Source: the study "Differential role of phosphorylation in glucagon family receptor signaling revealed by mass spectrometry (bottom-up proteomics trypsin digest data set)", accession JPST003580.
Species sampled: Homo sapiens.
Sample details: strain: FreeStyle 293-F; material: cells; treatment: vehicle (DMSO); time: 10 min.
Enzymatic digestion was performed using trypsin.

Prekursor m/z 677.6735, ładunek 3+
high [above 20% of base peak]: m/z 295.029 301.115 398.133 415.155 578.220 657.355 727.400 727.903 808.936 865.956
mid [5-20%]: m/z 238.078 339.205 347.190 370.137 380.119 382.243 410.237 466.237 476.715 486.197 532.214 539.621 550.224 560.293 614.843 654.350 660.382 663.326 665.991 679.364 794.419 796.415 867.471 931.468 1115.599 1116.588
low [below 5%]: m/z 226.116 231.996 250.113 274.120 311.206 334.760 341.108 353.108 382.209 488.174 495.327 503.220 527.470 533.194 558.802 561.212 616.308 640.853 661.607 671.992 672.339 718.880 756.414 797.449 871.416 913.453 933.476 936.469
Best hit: (cam)-DQNYPGAIAIHHPNVAEK
Confidence: likely
Neutral mass: 2029.999 Da
Peak identities:
  727.90 y14(2+)+i
  727.40 y14(2+)
  415.16 b3
  657.36 y6
  301.12 b2
  578.22 b4
  865.96 y16(2+)
  808.94 y15(2+)
  398.13 b3-NH3
  550.22 a4
  614.84 y11(2+)
  1115.60 y10
  931.47 y8
  794.42 y7
  410.24 PGAIA internal
  339.21 PGAI internal
  347.19 y3
  539.62 y15(3+)
  466.24 y8(2+)
  671.99 prec-NH3(3+)
  382.21 PNVA internal
  718.88 y14-NH3(2+)
  913.45 y8-H2O